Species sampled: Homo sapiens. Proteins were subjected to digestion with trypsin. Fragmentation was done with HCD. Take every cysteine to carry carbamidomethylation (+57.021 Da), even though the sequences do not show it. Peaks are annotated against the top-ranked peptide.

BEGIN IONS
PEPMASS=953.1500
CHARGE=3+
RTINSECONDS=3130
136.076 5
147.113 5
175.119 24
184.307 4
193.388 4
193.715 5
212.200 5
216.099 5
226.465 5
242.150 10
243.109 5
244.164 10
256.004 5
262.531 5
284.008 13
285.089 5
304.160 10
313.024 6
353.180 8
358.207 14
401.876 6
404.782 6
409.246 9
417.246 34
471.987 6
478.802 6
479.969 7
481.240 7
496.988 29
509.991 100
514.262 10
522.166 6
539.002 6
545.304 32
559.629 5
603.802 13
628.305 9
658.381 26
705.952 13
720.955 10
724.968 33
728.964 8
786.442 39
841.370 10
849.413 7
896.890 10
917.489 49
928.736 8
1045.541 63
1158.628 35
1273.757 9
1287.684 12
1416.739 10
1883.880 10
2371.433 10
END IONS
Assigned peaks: 175.12 y1 +R, 304.16 y2 +E, 417.25 y3 +L, 545.30 y4 +Q, 658.38 y5 +L, 786.44 y6 +Q, 917.49 y7 +M, 1045.54 y8 +Q, 1158.63 y9 +L, 216.10 b3 +SAG, 514.26 b6 +GQL, 628.31 b7 +N, 841.37 b10-H2O, 242.15 internal QL, 243.11 internal GGQ
Candidate peptides: {"SAGGQLNSSGPSASQLQQLQMQLQLER at M+1": 0.90}
PTMs: none
Matched intensity: 45%
Bond coverage: 12 of 26
Neutral mass: 2856.428 Da (M+1 peak)